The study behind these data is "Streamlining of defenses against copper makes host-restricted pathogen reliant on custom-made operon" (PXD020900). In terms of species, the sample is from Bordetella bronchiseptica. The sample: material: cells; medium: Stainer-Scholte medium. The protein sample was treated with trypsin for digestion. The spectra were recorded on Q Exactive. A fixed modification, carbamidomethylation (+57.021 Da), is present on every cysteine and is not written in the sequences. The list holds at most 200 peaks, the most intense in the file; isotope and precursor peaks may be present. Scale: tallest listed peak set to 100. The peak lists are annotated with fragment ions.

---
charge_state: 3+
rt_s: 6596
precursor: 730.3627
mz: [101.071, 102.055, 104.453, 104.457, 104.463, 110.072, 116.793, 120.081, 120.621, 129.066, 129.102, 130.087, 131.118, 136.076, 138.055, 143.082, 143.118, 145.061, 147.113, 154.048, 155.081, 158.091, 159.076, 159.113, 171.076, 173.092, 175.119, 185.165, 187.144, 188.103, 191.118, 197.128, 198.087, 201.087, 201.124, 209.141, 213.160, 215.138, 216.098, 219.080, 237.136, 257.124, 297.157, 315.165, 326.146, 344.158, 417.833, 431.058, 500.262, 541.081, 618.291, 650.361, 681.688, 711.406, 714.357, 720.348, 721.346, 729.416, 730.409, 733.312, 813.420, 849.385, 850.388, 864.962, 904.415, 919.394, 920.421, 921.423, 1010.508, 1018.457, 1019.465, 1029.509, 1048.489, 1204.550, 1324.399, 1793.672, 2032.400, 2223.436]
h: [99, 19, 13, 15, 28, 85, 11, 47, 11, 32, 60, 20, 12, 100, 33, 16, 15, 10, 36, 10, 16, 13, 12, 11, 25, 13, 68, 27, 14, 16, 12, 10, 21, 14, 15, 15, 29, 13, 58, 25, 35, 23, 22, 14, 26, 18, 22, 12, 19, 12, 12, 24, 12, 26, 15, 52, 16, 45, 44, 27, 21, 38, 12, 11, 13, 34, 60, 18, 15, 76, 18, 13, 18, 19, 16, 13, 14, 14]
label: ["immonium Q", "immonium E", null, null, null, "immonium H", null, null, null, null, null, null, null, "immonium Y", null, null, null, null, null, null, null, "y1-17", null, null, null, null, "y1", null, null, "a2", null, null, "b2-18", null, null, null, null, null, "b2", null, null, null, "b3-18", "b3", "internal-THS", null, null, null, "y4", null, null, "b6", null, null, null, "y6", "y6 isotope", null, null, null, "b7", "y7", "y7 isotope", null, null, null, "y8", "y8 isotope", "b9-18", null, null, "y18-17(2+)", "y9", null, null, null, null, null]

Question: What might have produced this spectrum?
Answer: NTVVHVYSQLQAEGYTHSR [very high, 99%]

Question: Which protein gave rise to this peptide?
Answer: Transcriptional regulator, GntR family (L490_1589, A0ABR4RDY2), residues 59 to 77.

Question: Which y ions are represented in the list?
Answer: y1, y4, y6, y7, y8 and y9.

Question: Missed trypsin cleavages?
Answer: No, none.